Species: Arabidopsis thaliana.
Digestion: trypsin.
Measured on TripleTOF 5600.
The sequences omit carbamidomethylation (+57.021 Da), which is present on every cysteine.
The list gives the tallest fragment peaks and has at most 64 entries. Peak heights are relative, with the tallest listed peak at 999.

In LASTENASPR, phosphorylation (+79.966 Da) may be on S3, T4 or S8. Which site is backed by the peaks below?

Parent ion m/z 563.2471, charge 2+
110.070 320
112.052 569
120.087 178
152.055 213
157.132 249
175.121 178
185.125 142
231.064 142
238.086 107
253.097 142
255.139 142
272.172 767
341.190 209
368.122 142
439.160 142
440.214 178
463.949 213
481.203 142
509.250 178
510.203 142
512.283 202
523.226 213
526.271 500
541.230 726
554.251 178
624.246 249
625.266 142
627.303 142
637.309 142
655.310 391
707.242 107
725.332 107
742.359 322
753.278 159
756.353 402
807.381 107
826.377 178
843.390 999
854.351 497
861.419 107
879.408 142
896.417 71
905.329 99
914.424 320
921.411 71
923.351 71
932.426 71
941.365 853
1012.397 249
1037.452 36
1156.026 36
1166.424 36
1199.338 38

The modification sits at S8, so the peptide is LASTENAS(+79.97)PR. S8, not T4, is consistent with y3 at 439.160, y5 at 624.246 and y6 at 753.278. The signal assigned to y5 at 624.246, y6 at 753.278 and y7 at 854.351 is compatible with S8 and not with S3.

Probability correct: 99%
Explained peaks:
- 175.121: y1
- 272.172: y2
- 439.160: y3
- 510.203: y4
- 624.246: y5
- 753.278: y6
- 854.351: y7
- 941.365: y8
- 1012.397: y9
- 185.125: b2
- 255.139: y2-NH3
- 341.190: y3-H3PO4
- 526.271: y5-H3PO4
- 655.310: y6-H3PO4
- 843.390: y8-H3PO4
- 923.351: y8-H2O
- 914.424: y9-H3PO4
- 756.353: b8-H3PO4
- 157.132: a2
- 554.251: precursor-H2O²⁺